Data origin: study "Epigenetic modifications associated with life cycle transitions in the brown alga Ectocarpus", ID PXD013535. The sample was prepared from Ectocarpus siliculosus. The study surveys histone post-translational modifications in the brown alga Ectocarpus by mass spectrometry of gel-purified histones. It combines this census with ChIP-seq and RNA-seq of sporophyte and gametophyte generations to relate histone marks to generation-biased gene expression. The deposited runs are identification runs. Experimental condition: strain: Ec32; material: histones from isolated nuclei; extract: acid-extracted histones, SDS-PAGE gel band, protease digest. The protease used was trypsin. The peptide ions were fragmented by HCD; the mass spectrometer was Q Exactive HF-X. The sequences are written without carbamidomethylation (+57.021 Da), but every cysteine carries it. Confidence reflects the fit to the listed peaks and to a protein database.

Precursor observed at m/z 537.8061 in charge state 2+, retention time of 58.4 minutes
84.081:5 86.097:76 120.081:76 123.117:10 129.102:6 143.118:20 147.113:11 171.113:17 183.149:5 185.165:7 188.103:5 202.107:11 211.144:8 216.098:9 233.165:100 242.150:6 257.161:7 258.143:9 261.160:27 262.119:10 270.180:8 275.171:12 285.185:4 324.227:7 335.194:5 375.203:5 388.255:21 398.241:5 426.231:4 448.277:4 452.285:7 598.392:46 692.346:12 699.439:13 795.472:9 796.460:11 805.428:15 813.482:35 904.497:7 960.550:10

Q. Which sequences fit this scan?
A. GLVLEDLSTK
Reliability: 99%

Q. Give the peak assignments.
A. 147.113 y(1), 335.194 y(3), 448.277 y(4), 692.346 y(6), 805.428 y(7), 904.497 y(8), 171.113 b(2), 270.180 b(3), 129.102 y(1)-H2O, 143.118 a(2), 84.081 Imm-K-NH3, 86.097 Imm-L/I
Probable co-eluting peptide: LFNTPILQK (2+), giving 261.160 b(2), 275.171 y(2), 375.203 b(3), 388.255 y(3), 598.392 y(5), 699.439 y(6), 813.482 y(7), 960.550 y(8)